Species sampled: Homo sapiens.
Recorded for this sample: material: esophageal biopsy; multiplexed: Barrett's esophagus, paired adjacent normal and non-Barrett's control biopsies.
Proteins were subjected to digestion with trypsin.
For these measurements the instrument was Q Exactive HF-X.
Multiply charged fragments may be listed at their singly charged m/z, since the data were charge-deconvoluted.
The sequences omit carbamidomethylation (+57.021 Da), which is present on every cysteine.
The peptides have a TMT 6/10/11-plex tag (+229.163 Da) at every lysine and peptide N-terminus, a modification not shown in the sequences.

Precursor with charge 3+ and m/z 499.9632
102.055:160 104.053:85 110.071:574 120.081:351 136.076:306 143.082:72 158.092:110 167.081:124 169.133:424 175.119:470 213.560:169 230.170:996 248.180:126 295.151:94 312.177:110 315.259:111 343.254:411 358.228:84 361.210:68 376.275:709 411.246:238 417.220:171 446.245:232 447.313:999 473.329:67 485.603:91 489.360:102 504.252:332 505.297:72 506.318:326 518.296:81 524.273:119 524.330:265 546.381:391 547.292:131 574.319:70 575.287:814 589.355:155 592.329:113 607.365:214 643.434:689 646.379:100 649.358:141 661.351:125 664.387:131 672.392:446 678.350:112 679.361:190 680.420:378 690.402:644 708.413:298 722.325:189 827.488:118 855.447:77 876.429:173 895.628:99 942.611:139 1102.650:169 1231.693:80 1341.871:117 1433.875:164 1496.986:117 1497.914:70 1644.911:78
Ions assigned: 376.28 y1 +K, 447.31 y2 +A, 546.38 y3 +V, 643.43 y4 +P, 343.25 b1 +L, 506.32 b2 +Y, 607.37 b3 +T, 708.41 b4 +T, 855.45 b5 +M(+15.99), 589.36 b3-H2O, 690.40 b4-H2O, 315.26 a1, 680.42 a4, 104.05 M immonium, 136.08 Y immonium, 230.17 tag ion
Best match: LYTTM(+15.99)PVAK
Match confidence: firm
Mods: oxidation on M5
Elemental formula: C63[13C]8H118N12[15N]2O18S
Calculated mass: 1496.8678 Da
Precursor mass error: -0.0 ppm
Order not fixed by the main ion series: none